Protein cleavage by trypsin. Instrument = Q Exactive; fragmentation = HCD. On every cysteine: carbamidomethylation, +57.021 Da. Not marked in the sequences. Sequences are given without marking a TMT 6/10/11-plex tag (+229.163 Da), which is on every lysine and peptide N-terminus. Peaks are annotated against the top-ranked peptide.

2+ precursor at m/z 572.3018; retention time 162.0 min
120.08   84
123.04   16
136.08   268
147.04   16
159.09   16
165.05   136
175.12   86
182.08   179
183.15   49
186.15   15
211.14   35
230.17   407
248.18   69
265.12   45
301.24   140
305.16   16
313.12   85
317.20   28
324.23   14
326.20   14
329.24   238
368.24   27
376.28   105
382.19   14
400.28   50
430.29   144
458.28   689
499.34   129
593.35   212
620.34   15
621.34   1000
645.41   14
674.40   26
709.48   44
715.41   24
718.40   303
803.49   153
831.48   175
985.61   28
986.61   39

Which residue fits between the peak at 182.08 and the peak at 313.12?
Delta = 131.04; match: methionine (M) (residue mass 131.04).

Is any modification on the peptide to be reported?
Nope.

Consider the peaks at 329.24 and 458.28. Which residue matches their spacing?
Gap 129.04: glutamate (E), residue mass 129.04.

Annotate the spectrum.
y1 182.08, y2 313.12, b1 329.24, b2 458.28, b3 621.34, b4 718.40, b5 831.48, a1 301.24, a2 430.29, a3 593.35, a5 803.49, internal PI-CO 183.15, internal PI 211.14, imm. Y 136.08, intact tag 230.17

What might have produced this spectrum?
VEYPIMY
Probability: 0.99
Other contenders: n/a

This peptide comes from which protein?
Glutathione S-transferase 3, mitochondrial (MGST3, O14880), residues 38 to 44.